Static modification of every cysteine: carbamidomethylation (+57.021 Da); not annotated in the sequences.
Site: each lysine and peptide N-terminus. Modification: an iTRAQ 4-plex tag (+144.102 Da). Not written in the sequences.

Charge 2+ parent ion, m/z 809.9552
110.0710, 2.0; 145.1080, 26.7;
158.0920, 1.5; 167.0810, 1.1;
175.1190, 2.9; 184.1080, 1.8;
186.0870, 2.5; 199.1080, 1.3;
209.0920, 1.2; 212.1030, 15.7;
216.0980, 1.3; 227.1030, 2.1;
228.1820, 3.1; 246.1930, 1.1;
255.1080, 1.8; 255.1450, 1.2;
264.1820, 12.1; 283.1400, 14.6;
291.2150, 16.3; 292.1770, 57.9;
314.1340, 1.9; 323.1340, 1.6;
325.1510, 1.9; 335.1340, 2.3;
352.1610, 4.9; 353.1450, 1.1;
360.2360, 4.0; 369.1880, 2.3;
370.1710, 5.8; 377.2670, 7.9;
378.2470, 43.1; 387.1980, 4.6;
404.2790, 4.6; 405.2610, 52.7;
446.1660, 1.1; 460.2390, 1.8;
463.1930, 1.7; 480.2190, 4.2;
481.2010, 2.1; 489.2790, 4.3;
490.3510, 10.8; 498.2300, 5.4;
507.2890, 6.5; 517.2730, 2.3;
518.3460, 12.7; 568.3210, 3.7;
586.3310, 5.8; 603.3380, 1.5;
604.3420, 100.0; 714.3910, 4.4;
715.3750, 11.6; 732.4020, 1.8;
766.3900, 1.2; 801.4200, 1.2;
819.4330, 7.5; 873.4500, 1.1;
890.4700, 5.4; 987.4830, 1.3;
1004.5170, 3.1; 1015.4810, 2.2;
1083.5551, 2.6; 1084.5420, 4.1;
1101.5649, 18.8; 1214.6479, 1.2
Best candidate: FLIPNASQPESK [confident]
Mods: only the fixed ones; Molecular formula: C68[13C]6H119N17[15N]2O21; Matched intensity: 89%; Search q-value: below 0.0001
Ion assignments:
* 145.1080 = whole tag
* 158.0920 = NA-CO internal
* 184.1080 = PN-CO internal
* 186.0870 = NA internal
* 199.1080 = PE-CO internal
* 209.0920 = PE-H2O internal
* 212.1030 = PN internal
* 216.0980 = SQ internal
* 227.1030 = PE internal
* 264.1820 = a1
* 283.1400 = PNA internal
* 291.2150 = y1
* 292.1770 = b1
* 314.1340 = PES internal
* 360.2360 = y2-H2O
* 370.1710 = PNAS internal
* 377.2670 = a2
* 378.2470 = y2
* 405.2610 = b2
* 489.2790 = y3-H2O
* 490.3510 = a3
* 498.2300 = PNASQ internal
* 507.2890 = y3
* 518.3460 = b3
* 586.3310 = y4-H2O
* 604.3420 = y4
* 714.3910 = y5-H2O
* 715.3750 = y5-NH3
* 732.4020 = y5
* 801.4200 = y6-H2O
* 819.4330 = y6
* 873.4500 = y7-NH3
* 890.4700 = y7
* 987.4830 = y8-NH3
* 1004.5170 = y8
* 1083.5551 = y9-H2O
* 1084.5420 = y9-NH3
* 1101.5649 = y9
* 1214.6479 = y10

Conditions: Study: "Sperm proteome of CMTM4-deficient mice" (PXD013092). Taxon: Mus musculus. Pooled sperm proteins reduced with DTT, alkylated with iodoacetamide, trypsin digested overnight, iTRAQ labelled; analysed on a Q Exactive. Recorded for this sample: material: sperm; itraq mix: Cmtm4 knockout and wild type. Proteins were proteolysed with trypsin. Tandem mass spectra were obtained on Q Exactive.